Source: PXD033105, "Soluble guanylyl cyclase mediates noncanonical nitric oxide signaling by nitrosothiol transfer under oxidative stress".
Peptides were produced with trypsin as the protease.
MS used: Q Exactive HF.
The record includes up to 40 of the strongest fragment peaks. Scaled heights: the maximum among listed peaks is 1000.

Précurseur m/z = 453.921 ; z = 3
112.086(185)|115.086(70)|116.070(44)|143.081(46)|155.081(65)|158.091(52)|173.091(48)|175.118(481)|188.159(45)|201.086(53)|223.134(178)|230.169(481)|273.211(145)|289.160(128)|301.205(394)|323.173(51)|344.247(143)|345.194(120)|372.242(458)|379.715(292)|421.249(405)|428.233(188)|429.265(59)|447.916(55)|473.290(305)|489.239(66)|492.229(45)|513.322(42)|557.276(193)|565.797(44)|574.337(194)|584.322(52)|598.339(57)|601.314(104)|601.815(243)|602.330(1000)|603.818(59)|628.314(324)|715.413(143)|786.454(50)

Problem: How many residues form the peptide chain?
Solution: The peptide is 10 residues long.

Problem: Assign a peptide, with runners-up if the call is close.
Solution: (tmt)-AATELAENRR, secure

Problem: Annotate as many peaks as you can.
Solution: 602.330 b(4); 230.169 cleaved tag; 175.118 y(1); 372.242 b(2); 301.205 b(1); 628.314 y(5)-17; 473.290 b(3); 379.715 y(6)^2+; 574.337 a(4); 557.276 y(4)-17; 428.233 y(3)-17; 112.086 R-17 immonium; 223.134 y(3)^2+; 273.211 a(1); 715.413 b(5); 344.247 a(2); 155.081 int AT-18; 447.916 prec-18^3+; 201.086 int AE; 584.322 b(4)-18; 158.091 y(1)-17; 323.173 y(5)^2+; 786.454 b(6); 173.091 int AT

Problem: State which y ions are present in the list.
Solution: y1, y3, y5 and y6.

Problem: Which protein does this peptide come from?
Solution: Microtubule-actin cross-linking factor 1 (Macf1, D3ZHV2, Rattus norvegicus), residues 1674 to 1683.